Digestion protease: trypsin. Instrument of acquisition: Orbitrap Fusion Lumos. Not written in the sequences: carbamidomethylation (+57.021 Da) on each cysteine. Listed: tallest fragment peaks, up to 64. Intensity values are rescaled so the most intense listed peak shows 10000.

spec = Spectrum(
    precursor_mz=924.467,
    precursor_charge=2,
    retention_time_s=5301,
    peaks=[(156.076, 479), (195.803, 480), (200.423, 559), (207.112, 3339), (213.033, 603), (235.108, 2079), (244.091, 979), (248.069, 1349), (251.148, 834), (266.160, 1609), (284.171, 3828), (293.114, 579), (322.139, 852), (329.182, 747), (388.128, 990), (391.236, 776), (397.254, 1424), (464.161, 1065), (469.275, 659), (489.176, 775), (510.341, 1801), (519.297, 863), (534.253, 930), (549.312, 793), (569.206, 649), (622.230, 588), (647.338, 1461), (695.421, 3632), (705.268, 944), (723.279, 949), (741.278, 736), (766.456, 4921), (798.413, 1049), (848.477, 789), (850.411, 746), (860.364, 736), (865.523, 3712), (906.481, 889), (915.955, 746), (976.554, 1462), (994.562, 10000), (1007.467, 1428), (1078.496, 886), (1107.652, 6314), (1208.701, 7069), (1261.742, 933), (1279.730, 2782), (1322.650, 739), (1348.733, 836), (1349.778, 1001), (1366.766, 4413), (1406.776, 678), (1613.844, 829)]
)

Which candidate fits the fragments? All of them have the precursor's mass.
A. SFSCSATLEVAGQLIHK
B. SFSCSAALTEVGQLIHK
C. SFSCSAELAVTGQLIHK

Answer: A

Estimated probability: 99%
What each peak is:
207.112,a2
235.108,b2
248.069,int SC
251.148,int IH
266.160,y2-18
284.171,y2
322.139,b3
397.254,y3
464.161,b4-18
510.341,y4
569.206,b5
622.230,b6-18
695.421,y6
723.279,b7-18
741.278,b7
766.456,y7
798.413,y15-18(2+)
865.523,y8
915.955,precursor-17(2+)
976.554,y9-18
994.562,y9
1107.652,y10
1208.701,y11
1261.742,y12-18
1279.730,y12
1366.766,y13
1613.844,y15